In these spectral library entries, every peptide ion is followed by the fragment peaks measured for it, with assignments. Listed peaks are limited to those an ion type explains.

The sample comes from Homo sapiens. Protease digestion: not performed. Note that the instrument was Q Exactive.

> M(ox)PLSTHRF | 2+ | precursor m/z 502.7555
    120.079 ... 0.28 <immonium F>
    166.085 ... 0.19 <y_1>
    181.097 ... 0.20 <b_2-64>
    245.096 ... 0.16 <b_2>
    358.177 ... 0.12 <b_3>
    459.248 ... 0.14 <y_3>
    493.744 ... 0.15 <precursor-18^2>
    560.293 ... 0.20 <y_4>
    647.323 ... 1.00 <y_5>
    760.412 ... 0.24 <y_6>
    857.468 ... 0.37 <y_7>
Posterior probability: 0.99

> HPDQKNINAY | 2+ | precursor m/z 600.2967
    136.076 ... 0.15 <immonium Y>
    158.093 ... 0.16 <internal NA-28>
    182.081 ... 0.33 <y_1>
    186.087 ... 0.29 <internal NA>
    200.140 ... 0.09 <internal NI-28>
    228.135 ... 0.14 <internal NI>
    235.119 ... 0.78 <b_2>
    253.119 ... 0.20 <y_2>
    332.135 ... 0.32 <b_3-18>
    341.145 ... 0.10 <internal PDQ>
    350.142 ... 0.13 <b_3>
    408.707 ... 0.07 <b_7-17^2>
    417.217 ... 0.10 <b_7^2>
    465.234 ... 0.07 <b_8-18^2>
    465.727 ... 0.11 <b_8-17^2>
    469.240 ... 0.11 <internal PDQK>
    474.239 ... 0.08 <b_8^2>
    478.201 ... 0.08 <b_4>
    501.246 ... 0.19 <b_9-17^2>
    509.759 ... 0.19 <b_9^2>
    531.762 ... 0.11 <y_9^2>
    696.364 ... 0.15 <internal PDQKNI>
    720.352 ... 0.07 <b_6>
    722.390 ... 0.09 <y_6>
    805.433 ... 0.11 <a_7>
    815.411 ... 0.20 <b_7-18>
    816.402 ... 0.10 <b_7-17>
    833.424 ... 0.26 <b_7>
    850.447 ... 0.13 <y_7>
    929.457 ... 0.11 <b_8-18>
    947.454 ... 0.15 <b_8>
    965.472 ... 0.11 <y_8>
    1045.495 ... 0.15 <y_9-17>
    1062.527 ... 0.44 <y_9>
    1199.582 ... 1.00 <precursor>
Posterior probability: 0.99

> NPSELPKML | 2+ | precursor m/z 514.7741
    184.108 ... 0.09 <a_2>
    195.076 ... 0.14 <b_2-17>
    212.103 ... 0.17 <b_2>
    281.124 ... 0.05 <b_3-18>
    282.108 ... 0.08 <b_3-17>
    299.136 ... 0.03 <b_3>
    357.188 ... 0.03 <y_6-17^2>
    375.198 ... 0.03 <b_7-17^2>
    410.164 ... 0.05 <b_4-18>
    411.152 ... 0.06 <b_4-17>
    428.177 ... 0.02 <b_4>
    440.712 ... 0.02 <b_8-17^2>
    448.744 ... 0.04 <y_8-18^2>
    470.272 ... 0.03 <y_4-18>
    488.283 ... 0.92 <y_4>
    601.367 ... 0.76 <y_5>
    712.398 ... 0.17 <y_6-18>
    730.408 ... 0.71 <y_6>
    799.429 ... 0.19 <y_7-18>
    817.438 ... 1.00 <y_7>
    897.431 ... 0.03 <b_8>
    914.486 ... 0.53 <y_8>
    1028.535 ... 0.07 <precursor>
Posterior probability: 0.90